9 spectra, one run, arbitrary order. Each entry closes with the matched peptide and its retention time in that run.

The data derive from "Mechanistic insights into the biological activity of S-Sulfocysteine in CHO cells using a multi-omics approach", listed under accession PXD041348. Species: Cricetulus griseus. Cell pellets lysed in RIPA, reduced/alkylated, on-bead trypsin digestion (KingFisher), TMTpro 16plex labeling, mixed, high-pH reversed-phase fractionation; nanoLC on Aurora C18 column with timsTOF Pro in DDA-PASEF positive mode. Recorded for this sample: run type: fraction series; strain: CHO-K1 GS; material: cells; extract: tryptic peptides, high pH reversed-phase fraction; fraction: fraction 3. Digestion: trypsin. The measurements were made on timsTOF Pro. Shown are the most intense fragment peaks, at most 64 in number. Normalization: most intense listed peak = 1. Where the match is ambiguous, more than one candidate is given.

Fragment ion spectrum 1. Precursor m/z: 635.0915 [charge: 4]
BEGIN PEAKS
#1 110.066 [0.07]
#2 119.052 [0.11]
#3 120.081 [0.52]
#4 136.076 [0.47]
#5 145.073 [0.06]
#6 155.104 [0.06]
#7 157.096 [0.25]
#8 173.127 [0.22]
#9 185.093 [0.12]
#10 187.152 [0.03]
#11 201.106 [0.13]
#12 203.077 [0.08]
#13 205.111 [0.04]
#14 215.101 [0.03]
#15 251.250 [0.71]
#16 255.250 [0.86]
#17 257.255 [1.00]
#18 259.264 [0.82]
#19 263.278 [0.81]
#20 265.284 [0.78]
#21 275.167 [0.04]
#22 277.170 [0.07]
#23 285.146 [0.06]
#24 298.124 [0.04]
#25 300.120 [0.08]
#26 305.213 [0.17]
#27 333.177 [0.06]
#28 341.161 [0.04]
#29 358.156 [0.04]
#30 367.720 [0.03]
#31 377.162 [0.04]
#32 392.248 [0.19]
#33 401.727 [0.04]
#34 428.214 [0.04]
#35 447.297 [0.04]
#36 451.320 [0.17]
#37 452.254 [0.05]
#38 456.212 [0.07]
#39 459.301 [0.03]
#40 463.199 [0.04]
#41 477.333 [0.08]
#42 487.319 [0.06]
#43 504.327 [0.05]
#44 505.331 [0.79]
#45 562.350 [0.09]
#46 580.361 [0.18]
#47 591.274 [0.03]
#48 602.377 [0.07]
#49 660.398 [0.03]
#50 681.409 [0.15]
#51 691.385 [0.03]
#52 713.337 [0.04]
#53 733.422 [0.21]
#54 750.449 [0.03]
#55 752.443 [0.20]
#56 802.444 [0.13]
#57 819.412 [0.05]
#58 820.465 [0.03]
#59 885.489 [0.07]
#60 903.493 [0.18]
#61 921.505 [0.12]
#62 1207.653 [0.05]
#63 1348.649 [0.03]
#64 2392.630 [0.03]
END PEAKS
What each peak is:
451.320  y1
580.361  y2
681.409  y3
752.443  y4
1207.653  y9
392.248  b1
505.331  b2
602.377  b3
733.422  b4
820.465  b5
921.505  b6
562.350  y2-18
367.720  y4-18(2+)
487.319  b2-18
802.444  b5-18
903.493  b6-18
477.333  a2
300.120  int. PSD
456.212  int. PSDGV
120.081  imm(F)
136.076  imm(Y)
305.213  intact tag
Sequence: (tmtpro)-SIPMSTVFYPSDGVATEK(tmtpro)
Match probability: 0.99
Not ruled out: nothing close
RT (min): 134.3

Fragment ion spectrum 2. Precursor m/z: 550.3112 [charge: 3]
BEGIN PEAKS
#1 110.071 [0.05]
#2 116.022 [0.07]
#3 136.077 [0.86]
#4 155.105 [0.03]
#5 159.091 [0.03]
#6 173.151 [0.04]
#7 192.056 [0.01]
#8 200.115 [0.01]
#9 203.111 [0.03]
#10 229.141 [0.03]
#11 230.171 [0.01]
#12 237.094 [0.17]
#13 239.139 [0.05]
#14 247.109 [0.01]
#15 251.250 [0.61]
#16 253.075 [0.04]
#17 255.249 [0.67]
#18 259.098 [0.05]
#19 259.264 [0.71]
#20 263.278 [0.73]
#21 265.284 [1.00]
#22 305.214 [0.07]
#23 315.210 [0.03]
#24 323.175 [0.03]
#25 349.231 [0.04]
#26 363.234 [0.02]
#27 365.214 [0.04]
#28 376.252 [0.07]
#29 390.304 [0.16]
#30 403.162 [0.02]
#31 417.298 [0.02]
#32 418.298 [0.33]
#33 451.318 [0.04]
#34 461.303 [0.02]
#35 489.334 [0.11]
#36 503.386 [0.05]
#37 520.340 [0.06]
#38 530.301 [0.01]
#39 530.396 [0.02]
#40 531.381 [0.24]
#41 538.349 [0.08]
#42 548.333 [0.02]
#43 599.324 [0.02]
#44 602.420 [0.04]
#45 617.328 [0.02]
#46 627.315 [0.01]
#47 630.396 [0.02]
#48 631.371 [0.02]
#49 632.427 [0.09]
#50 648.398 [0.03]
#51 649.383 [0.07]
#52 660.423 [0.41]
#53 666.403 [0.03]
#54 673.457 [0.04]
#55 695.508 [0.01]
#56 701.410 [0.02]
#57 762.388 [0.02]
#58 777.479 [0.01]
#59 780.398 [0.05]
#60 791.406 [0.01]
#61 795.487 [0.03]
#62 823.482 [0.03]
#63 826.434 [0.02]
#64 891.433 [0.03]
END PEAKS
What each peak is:
451.318  y1
538.349  y2
666.403  y3
826.434  y4
418.298  b1
531.381  b2
660.423  b3
823.482  b4
520.340  y2-18
648.398  y3-18
649.383  y3-17
390.304  a1
503.386  a2
632.427  a3
795.487  a4
136.077  imm(Y)
305.214  intact tag
Sequence: (tmtpro)-LIEYC(cam)QSK(tmtpro)
Match probability: 0.99
Not ruled out: nothing close
RT (min): 91.9

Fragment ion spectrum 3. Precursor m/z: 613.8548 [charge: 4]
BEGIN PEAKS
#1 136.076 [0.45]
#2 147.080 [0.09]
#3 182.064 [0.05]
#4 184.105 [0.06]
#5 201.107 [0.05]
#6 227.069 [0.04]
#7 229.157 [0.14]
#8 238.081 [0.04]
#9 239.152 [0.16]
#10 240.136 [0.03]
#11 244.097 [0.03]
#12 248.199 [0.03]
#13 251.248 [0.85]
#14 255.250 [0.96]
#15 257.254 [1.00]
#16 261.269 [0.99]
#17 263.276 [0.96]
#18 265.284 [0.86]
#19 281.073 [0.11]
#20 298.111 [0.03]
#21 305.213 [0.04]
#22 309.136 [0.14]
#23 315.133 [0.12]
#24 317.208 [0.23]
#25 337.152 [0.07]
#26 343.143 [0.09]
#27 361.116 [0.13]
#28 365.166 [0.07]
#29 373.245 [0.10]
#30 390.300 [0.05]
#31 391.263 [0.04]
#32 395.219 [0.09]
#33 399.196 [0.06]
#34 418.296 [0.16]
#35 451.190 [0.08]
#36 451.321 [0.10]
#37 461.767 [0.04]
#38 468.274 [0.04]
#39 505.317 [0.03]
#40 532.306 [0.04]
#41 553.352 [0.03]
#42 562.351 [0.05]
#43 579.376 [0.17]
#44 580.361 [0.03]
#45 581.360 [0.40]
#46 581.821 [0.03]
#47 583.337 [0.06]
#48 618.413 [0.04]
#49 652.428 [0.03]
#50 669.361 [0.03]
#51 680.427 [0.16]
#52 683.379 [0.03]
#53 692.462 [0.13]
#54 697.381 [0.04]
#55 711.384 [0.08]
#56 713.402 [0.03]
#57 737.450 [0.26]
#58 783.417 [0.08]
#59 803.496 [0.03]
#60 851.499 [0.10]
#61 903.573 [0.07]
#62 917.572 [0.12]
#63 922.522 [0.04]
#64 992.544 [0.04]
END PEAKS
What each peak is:
451.321  y1
579.376  y2
692.462  y3
917.572  y5
418.296  b1
581.360  b2
680.427  b3
737.450  b4
851.499  b5
922.522  b6
562.351  y2-17
803.496  y4-17
992.544  b7-17
390.300  a1
652.428  a3
136.076  imm(Y)
305.213  intact tag
Sequence: (tmtpro)-IYVGNASVAQDIPQLQK(tmtpro)
Match probability: 0.99
Not ruled out: nothing close
RT (min): 132.3

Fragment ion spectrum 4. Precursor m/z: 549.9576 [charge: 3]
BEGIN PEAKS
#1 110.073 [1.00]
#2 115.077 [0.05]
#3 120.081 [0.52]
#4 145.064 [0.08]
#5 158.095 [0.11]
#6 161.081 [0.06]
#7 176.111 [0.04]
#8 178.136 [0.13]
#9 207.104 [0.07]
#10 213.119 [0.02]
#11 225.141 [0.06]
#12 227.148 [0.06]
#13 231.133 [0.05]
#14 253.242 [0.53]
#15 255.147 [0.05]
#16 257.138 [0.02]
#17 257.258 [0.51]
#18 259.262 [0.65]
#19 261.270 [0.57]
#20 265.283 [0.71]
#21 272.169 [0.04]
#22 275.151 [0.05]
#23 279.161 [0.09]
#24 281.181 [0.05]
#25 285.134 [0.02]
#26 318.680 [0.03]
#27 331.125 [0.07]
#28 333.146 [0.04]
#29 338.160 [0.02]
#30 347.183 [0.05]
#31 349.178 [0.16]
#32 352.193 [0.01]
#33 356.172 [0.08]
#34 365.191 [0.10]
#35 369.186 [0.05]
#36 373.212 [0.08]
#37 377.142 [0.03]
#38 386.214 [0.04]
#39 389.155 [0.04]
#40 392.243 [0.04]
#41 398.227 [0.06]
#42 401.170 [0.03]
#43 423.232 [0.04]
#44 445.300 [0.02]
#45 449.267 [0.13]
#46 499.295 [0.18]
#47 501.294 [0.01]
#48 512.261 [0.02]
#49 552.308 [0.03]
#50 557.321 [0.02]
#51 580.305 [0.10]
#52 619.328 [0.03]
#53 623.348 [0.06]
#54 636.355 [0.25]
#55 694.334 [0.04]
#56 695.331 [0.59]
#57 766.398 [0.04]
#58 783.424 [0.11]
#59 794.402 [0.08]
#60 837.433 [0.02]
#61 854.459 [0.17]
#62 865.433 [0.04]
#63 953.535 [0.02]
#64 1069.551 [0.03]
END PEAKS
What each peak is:
272.169  y2
386.214  y3
499.295  y4
636.355  y5
318.680  y5(2+)
783.424  y6
854.459  y7
953.535  y8
392.243  b1
449.267  b2
580.305  b3
695.331  b4
794.402  b5
865.433  b6
158.095  y1-17
255.147  y2-17
369.186  y3-17
619.328  y5-17
766.398  y6-17
837.433  y7-17
552.308  a3
257.138  int. FH-28
285.134  int. FH
356.172  int. AFH
365.191  int. HLN
512.261  int. FHLN
110.073  imm(H)
120.081  imm(F)
Sequence: (tmtpro)-SGMDVAFHLNPR
Match probability: 0.99
Not ruled out: nothing close
RT (min): 92.4

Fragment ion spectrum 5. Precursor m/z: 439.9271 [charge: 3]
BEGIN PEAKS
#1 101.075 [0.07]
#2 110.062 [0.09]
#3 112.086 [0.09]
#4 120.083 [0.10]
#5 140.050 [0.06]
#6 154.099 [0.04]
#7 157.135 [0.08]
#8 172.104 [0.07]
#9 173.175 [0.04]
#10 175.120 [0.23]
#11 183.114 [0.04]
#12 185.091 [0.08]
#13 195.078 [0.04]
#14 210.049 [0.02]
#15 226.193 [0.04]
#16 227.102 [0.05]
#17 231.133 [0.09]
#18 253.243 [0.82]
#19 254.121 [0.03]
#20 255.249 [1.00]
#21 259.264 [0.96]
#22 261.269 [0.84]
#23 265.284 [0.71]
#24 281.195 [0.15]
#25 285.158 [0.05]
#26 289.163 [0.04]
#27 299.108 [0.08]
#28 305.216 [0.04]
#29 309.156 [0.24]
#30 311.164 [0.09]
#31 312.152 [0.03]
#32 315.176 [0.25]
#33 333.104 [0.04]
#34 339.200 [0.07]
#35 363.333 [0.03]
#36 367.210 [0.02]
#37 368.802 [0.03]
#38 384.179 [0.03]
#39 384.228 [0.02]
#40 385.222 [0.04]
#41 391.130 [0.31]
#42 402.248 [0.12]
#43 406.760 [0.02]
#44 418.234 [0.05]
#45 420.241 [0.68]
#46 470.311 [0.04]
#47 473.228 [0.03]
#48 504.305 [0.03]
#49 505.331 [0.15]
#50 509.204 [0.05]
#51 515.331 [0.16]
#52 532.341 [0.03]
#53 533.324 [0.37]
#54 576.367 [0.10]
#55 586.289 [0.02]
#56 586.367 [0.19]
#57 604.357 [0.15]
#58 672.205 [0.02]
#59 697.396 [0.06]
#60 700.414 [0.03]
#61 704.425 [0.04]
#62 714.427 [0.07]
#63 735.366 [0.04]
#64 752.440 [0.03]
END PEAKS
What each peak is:
175.120  y1
289.163  y2
402.248  y3
515.331  y4
586.367  y5
714.427  y6
420.241  b1
533.324  b2
604.357  b3
385.222  y3-17
697.396  y6-17
505.331  a2
576.367  a3
384.228  int. LAQA
112.086  imm(R-17)
305.216  intact tag
Sequence: (tmtpro)-DLAQALINR
Match probability: 0.90
Not ruled out: nothing close
RT (min): 104.0

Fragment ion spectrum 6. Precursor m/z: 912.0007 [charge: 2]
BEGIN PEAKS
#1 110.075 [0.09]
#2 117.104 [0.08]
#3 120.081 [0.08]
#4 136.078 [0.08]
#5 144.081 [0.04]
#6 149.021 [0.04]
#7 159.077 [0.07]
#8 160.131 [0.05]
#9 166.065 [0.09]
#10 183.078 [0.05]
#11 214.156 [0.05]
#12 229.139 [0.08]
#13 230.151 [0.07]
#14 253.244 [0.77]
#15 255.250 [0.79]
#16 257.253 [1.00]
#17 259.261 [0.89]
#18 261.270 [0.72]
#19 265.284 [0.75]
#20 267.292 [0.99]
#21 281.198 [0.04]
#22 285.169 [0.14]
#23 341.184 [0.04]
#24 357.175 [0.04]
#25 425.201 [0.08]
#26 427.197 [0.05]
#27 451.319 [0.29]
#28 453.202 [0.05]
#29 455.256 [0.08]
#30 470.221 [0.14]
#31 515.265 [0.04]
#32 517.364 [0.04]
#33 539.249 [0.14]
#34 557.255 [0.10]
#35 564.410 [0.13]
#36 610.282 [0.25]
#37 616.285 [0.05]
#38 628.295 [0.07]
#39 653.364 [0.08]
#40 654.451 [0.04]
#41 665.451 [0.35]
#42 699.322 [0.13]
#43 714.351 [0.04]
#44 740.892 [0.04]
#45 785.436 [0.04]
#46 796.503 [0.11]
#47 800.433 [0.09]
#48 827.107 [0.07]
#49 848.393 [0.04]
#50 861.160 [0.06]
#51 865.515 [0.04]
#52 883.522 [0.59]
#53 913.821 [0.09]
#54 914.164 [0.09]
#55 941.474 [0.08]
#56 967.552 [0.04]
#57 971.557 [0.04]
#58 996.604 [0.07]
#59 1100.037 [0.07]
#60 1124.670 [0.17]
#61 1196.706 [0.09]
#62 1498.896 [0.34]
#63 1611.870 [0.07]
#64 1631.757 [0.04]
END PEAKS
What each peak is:
451.319  y1
564.410  y2
665.451  y3
796.503  y4
883.522  y5
996.604  y6
1124.670  y7
341.184  b3
470.221  b4
557.255  b5
628.295  b6
699.322  b7
865.515  y5-18
453.202  b4-17
539.249  b5-18
610.282  b6-18
357.175  int. VQE
Sequence: (ac)-AVQESAAQLSMTLK(tmtpro)
Match probability: 0.99
Not ruled out: nothing close
RT (min): 134.9

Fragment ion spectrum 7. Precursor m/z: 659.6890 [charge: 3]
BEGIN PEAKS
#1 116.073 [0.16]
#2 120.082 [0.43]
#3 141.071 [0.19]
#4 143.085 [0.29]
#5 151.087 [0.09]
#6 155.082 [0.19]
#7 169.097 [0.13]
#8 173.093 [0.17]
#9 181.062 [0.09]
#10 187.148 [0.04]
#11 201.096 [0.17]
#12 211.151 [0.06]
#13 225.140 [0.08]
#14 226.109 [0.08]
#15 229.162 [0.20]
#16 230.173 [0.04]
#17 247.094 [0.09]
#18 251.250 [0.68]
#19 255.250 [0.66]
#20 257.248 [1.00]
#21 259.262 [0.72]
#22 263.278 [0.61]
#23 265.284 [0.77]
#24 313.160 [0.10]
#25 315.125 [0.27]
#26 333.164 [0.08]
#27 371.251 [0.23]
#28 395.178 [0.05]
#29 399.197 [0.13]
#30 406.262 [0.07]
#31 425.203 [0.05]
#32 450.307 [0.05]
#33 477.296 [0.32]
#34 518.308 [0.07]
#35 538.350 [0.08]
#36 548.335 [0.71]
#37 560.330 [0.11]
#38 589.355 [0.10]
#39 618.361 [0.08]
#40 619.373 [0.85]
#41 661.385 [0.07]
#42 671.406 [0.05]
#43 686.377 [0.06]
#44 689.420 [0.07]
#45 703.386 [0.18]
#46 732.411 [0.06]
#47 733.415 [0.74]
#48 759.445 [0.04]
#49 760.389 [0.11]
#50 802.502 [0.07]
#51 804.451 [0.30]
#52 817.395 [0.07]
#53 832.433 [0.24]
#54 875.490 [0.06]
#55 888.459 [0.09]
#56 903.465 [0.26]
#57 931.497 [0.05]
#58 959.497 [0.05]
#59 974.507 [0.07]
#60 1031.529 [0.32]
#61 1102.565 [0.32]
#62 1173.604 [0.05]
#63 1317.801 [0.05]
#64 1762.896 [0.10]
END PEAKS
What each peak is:
518.308  y4
589.355  y5
703.386  y6
832.433  y7
903.465  y8
974.507  y9
1031.529  y10
1102.565  y11
1173.604  y12
406.262  b1
477.296  b2
548.335  b3
619.373  b4
733.415  b5
804.451  b6
875.490  b7
1762.896  b16
931.497  b17(2+)
120.082  imm(F)
Sequence: (tmtpro)-TAAANAAAGAAENAFRVP
Match probability: 0.99
Not ruled out: nothing close
RT (min): 117.1

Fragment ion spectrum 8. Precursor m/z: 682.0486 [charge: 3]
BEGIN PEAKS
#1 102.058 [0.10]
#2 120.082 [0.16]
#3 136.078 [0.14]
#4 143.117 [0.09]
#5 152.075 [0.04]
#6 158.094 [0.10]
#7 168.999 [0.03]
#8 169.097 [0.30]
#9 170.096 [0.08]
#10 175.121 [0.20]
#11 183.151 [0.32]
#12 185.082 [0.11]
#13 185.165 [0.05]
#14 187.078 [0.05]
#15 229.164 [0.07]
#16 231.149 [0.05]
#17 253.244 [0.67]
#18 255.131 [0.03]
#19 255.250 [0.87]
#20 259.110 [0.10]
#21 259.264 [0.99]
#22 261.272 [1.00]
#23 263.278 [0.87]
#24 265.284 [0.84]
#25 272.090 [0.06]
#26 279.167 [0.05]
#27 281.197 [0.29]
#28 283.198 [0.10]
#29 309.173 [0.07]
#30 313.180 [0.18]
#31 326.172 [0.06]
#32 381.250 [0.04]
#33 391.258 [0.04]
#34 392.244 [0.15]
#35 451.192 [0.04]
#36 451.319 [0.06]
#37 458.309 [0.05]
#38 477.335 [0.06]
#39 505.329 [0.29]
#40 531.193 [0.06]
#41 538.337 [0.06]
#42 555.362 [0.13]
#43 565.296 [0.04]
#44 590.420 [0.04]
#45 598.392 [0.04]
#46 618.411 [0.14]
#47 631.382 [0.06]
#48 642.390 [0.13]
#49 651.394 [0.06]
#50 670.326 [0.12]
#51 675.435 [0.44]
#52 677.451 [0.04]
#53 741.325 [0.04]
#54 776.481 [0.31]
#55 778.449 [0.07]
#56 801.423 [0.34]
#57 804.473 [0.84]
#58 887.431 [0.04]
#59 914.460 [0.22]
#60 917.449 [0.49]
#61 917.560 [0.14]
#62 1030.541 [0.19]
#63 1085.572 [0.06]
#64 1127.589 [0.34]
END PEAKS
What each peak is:
175.121  y1
458.309  y4
555.362  y5
642.390  y6
917.449  y8
1030.541  y9
1127.589  y10
392.244  b1
505.329  b2
618.411  b3
675.435  b4
804.473  b5
917.560  b6
158.094  y1-17
538.337  y5-17
477.335  a2
590.420  a3
776.481  a5
326.172  int. PID
381.250  int. PALV
Sequence: (tmtpro)-SLLGELPIDC(cam)SPALVR
Match probability: 0.99
Not ruled out: nothing close
RT (min): 151.1

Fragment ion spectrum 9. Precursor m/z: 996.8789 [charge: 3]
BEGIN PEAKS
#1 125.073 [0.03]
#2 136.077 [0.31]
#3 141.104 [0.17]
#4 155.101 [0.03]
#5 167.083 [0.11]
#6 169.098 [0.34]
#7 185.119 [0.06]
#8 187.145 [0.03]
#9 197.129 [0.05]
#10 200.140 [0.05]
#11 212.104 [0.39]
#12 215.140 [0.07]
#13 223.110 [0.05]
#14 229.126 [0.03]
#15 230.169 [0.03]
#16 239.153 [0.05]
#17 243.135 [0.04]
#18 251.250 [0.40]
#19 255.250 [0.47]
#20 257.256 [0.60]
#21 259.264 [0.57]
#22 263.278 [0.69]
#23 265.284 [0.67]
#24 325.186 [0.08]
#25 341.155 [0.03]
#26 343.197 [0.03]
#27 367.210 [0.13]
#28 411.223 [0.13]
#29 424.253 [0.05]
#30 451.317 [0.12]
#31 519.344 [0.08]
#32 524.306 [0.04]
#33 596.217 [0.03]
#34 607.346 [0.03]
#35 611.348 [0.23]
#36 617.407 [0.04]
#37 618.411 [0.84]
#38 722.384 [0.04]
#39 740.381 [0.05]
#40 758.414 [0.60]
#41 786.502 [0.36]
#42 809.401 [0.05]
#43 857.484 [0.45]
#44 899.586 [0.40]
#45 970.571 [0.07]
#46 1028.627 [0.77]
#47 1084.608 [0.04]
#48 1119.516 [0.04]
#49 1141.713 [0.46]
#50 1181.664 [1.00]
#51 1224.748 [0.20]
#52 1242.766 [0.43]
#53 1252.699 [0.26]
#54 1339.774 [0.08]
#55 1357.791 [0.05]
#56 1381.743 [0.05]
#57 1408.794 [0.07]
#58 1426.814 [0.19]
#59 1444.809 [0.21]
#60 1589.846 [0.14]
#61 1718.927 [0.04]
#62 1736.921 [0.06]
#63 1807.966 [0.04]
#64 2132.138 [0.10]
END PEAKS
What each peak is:
451.317  y1
611.348  y2
758.414  y3
857.484  y4
970.571  y5
1084.608  y6
1181.664  y7
1252.699  y8
1381.743  y9
519.344  b2
618.411  b3
786.502  b5
899.586  b6
1028.627  b7
1141.713  b8
1242.766  b9
1357.791  b10
1444.809  b11
1736.921  b13
1807.966  b14
2132.138  b17
1224.748  b9-18
1339.774  b10-18
1426.814  b11-18
169.098  int. PA
187.145  int. LT-28
197.129  int. VP
212.104  int. PN
215.140  int. LT
243.135  int. LE
325.186  int. PNI
411.223  int. PALE
424.253  int. PNIV
524.306  int. PALEL
136.077  imm(Y)
Sequence: (tmtpro)-TLVPALELTDSYEAPNIVFC(cam)K(tmtpro)
Match probability: 0.99
Not ruled out: nothing close
RT (min): 168.4